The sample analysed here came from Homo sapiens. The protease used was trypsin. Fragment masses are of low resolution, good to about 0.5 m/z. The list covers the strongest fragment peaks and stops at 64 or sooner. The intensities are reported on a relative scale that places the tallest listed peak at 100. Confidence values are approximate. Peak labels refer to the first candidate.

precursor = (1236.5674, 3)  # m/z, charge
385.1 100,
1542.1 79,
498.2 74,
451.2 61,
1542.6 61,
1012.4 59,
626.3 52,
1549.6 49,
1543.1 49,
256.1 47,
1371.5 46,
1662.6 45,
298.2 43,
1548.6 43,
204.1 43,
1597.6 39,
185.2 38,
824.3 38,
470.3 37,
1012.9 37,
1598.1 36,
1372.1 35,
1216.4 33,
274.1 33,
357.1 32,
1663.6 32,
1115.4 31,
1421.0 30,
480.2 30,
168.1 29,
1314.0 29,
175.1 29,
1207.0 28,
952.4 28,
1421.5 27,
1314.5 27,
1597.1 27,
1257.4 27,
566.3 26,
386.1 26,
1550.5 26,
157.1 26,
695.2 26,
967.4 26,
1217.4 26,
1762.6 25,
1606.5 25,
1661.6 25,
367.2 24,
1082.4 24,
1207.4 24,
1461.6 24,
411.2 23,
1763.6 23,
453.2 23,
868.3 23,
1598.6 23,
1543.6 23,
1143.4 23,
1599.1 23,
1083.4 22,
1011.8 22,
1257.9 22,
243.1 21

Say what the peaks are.
175.1 y1 +R, 451.2 y3 +FE, 566.3 y4 +D, 695.2 y5 +E, 824.3 y6 +E, 952.4 y7 +K, 1115.4 y8 +Y, 1216.4 y9 +T, 1461.6 y11 +NM, 1548.6 y12 +S, 1661.6 y13 +L, 1012.4 y16 2+ +PYT, 1207.0 y20 2+, 1257.4 y21 2+ +T, 1314.0 y22 2+ +L, 1371.5 y23 2+ +D, 1421.0 y24 2+ +V, 1542.1 y27 2+ +GGQ, 1662.6 y29 2+ +LQ, 185.2 b2 +SP, 256.1 b3 +A, 385.1 b4 +E, 498.2 b5 +L, 626.3 b6 +Q, 868.3 b9 +GGQ, 967.4 b10 +V, 1082.4 b11 +D, 168.1 b2-NH3, 367.2 b4-H2O, 480.2 b5-H2O, 357.1 a4, 470.3 a5, 157.1 a2 or y1-H2O, 1762.6 y14 or y31 2+, 386.1 b4 iso1, 1217.4 y9 iso1, 1549.6 y12 iso1

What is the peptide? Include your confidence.
SPAELQGGQVDLTGATC[Carbamidomethyl]PYTLSNMTYKEEDFER - confident

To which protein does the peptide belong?
Cytosolic phospholipase A2 delta (PLA2G4D, Q86XP0), residues 748 to 780.

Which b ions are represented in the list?
b2, b3, b4, b5, b6, b9, b10 and b11.

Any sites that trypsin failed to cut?
The sequence shows 1: after K27.

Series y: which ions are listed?
y1, y3, y4, y5, y6, y7, y8, y9, y11, y12, y13, y16, y20, y21, y22, y23, y24, y27 and y29.